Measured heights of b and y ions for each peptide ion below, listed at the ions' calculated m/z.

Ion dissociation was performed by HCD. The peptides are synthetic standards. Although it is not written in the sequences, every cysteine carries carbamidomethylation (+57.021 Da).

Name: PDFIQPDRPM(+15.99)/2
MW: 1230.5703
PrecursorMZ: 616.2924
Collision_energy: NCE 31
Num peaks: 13
166.05 20 y1+
213.09 43 b2+
263.11 14 y2+
360.16 71 b3+
419.21 6 y3+
473.24 17 b4+
534.23 3 y4+
601.30 13 b5+
631.29 100 y5+
759.35 47 y6+
872.43 18 y7+
1019.50 11 y8+
1134.52 8 y9+

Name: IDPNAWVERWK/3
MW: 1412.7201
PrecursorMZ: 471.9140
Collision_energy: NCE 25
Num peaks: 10
229.12 16 b2+
487.76 2 y7++
489.29 1 y3+
544.79 4 y8++
593.31 100 y9++
618.34 3 y4+
650.83 19 y10++
717.40 3 y5+
903.48 3 y6+
974.52 2 y7+

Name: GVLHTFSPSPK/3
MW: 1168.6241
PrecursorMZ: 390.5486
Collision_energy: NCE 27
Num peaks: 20
147.11 9 y1+
157.10 32 b2+
214.63 25 y4++
244.17 67 y2+
258.14 4 y5++
270.18 1 b3+
331.20 18 y3+
371.70 2 b7++
407.24 4 b4+
428.25 55 y4+
450.73 56 y8++
507.27 88 y9++
508.29 13 b5+
515.28 32 y5+
556.81 2 y10++
655.36 9 b6+
662.35 21 y6+
742.39 7 b7+
763.40 100 y7+
900.46 3 y8+

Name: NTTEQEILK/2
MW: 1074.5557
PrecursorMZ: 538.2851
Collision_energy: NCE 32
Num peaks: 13
147.11 32 y1+
216.10 42 b2+
260.20 26 y2+
373.28 15 y3+
380.22 1 y6++
430.74 3 y7++
481.26 3 y8++
502.32 13 y4+
630.38 29 y5+
703.29 2 b6+
759.42 55 y6+
860.47 100 y7+
961.52 8 y8+

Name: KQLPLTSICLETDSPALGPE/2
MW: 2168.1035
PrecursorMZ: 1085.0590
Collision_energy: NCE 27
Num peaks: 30
148.06 2 y1+
245.11 100 y2+
257.16 2 b2+
302.13 64 y3+
370.24 22 b3+
415.22 23 y4+
486.26 1 y5+
580.38 11 b5+
583.31 53 y6+
670.34 12 y7+
681.43 11 b6+
750.39 3 b13++
768.46 6 b7+
793.91 13 b14++
842.43 5 b15++
877.95 23 b16++
881.55 20 b8+
886.42 5 y9+
934.50 16 b17++
963.01 16 b18++
1011.53 2 b19++
1015.46 5 y10+
1041.58 8 b9+
1128.54 2 y11+
1154.66 11 b10+
1283.70 9 b11+
1288.57 3 y12+
1384.75 3 b12+
1499.78 3 b13+
1586.81 3 b14+

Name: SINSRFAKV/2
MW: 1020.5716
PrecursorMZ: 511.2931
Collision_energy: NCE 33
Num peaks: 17
118.09 4 y1+
201.12 20 b2+
246.18 12 y2+
315.17 2 b3+
317.22 2 y3+
411.24 8 y7++
452.75 2 b8++
464.29 1 y4+
467.78 6 y8++
558.30 9 b5+
620.39 3 y5+
705.37 29 b6+
707.42 16 y6+
776.40 37 b7+
821.46 100 y7+
904.50 12 b8+
934.55 1 y8+

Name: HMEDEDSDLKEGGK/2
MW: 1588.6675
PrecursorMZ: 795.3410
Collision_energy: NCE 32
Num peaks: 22
147.11 6 y1+
204.13 8 y2+
261.16 46 y3+
269.11 100 b2+
390.20 32 y4+
398.15 15 b3+
513.18 18 b4+
518.29 22 y5+
631.38 28 y6+
642.22 11 b5+
665.27 6 b11++
726.81 9 y13++
757.25 20 b6+
833.44 18 y8+
948.46 10 y9+
959.30 24 b8+
1072.39 19 b9+
1077.51 12 y10+
1192.53 20 y11+
1200.48 6 b10+
1321.58 56 y12+
1452.62 27 y13+

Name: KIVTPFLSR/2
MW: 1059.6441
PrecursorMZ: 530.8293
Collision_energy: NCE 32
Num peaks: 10
175.12 4 y1+
242.19 7 b2+
262.15 1 y2+
310.18 4 y5++
341.25 5 b3+
442.30 3 b4+
619.36 43 y5+
720.40 35 y6+
819.47 100 y7+
932.56 33 y8+

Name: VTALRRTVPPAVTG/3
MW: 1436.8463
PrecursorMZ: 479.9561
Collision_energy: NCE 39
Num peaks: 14
177.09 67 y2+
201.12 13 b2+
349.23 5 b6++
399.75 13 b7++
449.29 40 b8++
497.81 11 b9++
541.35 3 b5+
546.34 51 b10++
581.86 100 b11++
631.39 13 b12++
669.90 2 y13++
897.56 2 b8+
1091.67 2 b10+
1162.71 5 b11+

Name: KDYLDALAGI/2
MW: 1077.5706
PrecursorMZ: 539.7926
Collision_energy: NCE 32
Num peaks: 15
132.10 58 y1+
189.12 100 y2+
244.13 12 b2+
260.16 20 y3+
353.67 2 b6++
373.24 2 y4+
407.19 5 b3+
410.22 2 b7++
445.73 2 b8++
520.28 10 b4+
635.30 18 b5+
706.34 66 b6+
819.42 59 b7+
890.46 28 b8+
947.48 20 b9+

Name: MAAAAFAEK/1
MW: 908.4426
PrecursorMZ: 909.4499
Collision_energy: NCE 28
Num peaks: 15
147.11 12 y1+
203.08 6 b2+
274.12 31 b3+
276.16 15 y2+
345.16 51 b4+
347.19 67 y3+
416.20 61 b5+
494.26 100 y4+
563.26 83 b6+
565.30 66 y5+
634.30 43 b7+
636.34 40 y6+
707.37 37 y7+
763.34 23 b8+
778.41 9 y8+

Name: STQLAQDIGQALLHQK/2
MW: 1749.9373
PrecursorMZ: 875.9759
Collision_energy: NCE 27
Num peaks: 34
147.11 8 y1+
189.09 4 b2+
275.17 21 y2+
317.15 56 b3+
412.23 56 y3+
430.23 48 b4+
501.27 39 b5+
525.31 28 y4+
625.85 6 y11++
629.33 11 b6+
638.40 19 y5+
661.36 23 y12++
709.44 23 y6+
717.91 27 y13++
738.89 1 b14++
744.35 25 b7+
781.94 25 y14++
802.92 4 b15++
832.46 9 y15++
837.49 11 y7+
857.44 19 b8+
894.52 100 y8+
914.46 4 b9+
1007.60 42 y9+
1042.52 4 b10+
1113.55 8 b11+
1122.63 56 y10+
1226.64 6 b12+
1250.69 57 y11+
1321.72 77 y12+
1339.72 5 b13+
1434.81 20 y13+
1476.78 13 b14+
1604.84 2 b15+